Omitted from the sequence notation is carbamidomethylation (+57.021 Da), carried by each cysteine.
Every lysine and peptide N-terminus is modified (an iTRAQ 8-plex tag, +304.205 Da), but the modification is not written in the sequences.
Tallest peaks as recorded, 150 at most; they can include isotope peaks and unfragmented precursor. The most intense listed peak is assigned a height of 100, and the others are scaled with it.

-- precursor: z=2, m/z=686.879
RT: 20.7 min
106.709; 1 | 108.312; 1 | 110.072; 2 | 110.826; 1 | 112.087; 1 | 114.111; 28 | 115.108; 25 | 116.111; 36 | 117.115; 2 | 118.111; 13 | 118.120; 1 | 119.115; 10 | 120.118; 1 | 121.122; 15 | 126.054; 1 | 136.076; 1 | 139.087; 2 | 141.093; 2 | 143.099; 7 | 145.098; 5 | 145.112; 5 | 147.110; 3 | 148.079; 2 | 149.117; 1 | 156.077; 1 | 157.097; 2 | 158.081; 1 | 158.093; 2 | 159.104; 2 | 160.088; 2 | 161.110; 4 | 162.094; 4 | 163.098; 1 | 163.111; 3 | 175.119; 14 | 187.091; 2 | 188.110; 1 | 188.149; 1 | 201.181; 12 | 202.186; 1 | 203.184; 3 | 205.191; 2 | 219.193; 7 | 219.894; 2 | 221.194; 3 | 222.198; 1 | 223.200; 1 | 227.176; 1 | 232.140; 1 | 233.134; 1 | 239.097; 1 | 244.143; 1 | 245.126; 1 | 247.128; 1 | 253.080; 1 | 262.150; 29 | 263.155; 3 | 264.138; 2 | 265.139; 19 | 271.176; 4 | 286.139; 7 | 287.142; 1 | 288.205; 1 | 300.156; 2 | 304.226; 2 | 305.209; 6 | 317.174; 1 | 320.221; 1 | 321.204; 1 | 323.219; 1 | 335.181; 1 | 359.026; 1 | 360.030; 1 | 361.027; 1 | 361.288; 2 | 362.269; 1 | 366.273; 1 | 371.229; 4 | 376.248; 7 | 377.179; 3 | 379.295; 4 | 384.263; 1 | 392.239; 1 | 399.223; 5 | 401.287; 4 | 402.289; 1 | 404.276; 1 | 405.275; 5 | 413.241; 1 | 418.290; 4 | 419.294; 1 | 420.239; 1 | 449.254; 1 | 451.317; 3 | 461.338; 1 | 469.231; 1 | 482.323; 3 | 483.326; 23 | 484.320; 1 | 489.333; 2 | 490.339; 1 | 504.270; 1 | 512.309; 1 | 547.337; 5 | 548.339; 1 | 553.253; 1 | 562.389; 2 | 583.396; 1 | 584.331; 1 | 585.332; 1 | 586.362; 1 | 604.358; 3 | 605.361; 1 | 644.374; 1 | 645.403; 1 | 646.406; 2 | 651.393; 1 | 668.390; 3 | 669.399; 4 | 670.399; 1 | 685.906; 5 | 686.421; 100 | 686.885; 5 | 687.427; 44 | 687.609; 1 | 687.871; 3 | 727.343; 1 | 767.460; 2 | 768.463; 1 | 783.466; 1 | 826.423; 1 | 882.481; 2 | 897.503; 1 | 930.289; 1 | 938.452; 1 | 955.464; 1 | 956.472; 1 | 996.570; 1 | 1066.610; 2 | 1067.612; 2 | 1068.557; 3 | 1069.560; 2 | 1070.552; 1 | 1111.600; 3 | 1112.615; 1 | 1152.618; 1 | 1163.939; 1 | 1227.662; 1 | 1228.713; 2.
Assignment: LEVHNVN(deam)SR, probability 99%
Matched intensity: 35% | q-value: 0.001 | Protein: Uncharacterized protein (C7M84_002310, A0A3R7SWR6) | Residues: 588-596 | Precursor neutral mass: 1371.743 Da
Identified fragments:
  175.119 y(1) +R
  262.150 y(2) +S
  377.179 y(3) +N(deam)
  727.343 y(6) +HNV
  826.423 y(7) +V
  955.464 y(8) +E
  418.290 b(1) +L
  547.337 b(2) +E
  646.406 b(3) +V
  783.466 b(4) +H
  392.239 b(4)++
  897.503 b(5) +N
  449.254 b(5)++
  996.570 b(6) +V
  1111.600 b(7) +N(deam)
  158.093 y(1)-NH3
  244.143 y(2)-H2O
  245.126 y(2)-NH3
  469.231 y(8)-H2O++
  110.072 H immonium
  112.087 R-NH3 immonium
  305.209 whole tag
  114.111 reporter ion
  115.108 reporter ion
  116.111 reporter ion
  117.115 reporter ion
  118.111 reporter ion
  118.120 reporter ion
  119.115 reporter ion
  120.118 reporter ion
  121.122 reporter ion
  263.155 y(2) M+1
  419.294 b(1) M+1
  548.339 b(2) M+1
  956.472 y(8) M+1

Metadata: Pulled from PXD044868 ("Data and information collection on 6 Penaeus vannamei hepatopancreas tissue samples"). The sample was taken from Penaeus vannamei. Sample conditions: material: hepatopancreas; treatment: white spot syndrome virus infection; time: 12 h post infection. Protease for the digest: trypsin. The instrument in this experiment was Q Exactive HF.